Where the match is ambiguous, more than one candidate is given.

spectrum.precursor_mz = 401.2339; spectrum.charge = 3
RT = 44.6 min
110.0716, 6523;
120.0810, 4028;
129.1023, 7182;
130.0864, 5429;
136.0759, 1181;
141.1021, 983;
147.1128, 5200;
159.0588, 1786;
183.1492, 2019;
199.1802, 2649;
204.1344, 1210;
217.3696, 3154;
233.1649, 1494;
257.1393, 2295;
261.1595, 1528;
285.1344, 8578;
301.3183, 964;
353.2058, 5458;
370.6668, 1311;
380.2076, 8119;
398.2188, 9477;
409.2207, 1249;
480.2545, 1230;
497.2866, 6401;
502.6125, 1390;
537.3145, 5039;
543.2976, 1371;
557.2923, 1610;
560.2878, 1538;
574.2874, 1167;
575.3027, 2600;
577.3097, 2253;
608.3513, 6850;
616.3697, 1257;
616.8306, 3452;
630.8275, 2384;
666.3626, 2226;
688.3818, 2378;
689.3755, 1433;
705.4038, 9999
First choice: HFIVPASRFK
Estimated probability: 99%
Alternatives: -
Molecular formula: C58H88N16O12 | Calculated monoisotopic mass: 1200.6768 Da | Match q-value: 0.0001 | Source protein: Centromere protein V (Cenpv, Q9CXS4) | Location: 161-170 | Organism: Mus musculus | Neutral mass: 1200.680 Da
What each peak is:
110.0716 H immonium
120.0810 F immonium
129.1023 y1-H2O
130.0864 y1-NH3
147.1128 y1
233.1649 int(FI-CO)
257.1393 a2
261.1595 int(FI)
285.1344 b2
353.2058 y6^2
380.2076 b3-H2O
398.2188 b3
497.2866 b4
537.3145 y4
608.3513 y5
688.3818 y6-NH3
705.4038 y6

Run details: Taxon: Mus musculus. Conditions of this sample: strain: C57BL/10J; extract: SDS lysate, MED FASP LysC and trypsin digest. The digesting enzyme was trypsin. Acquired on Q Exactive HF with HCD.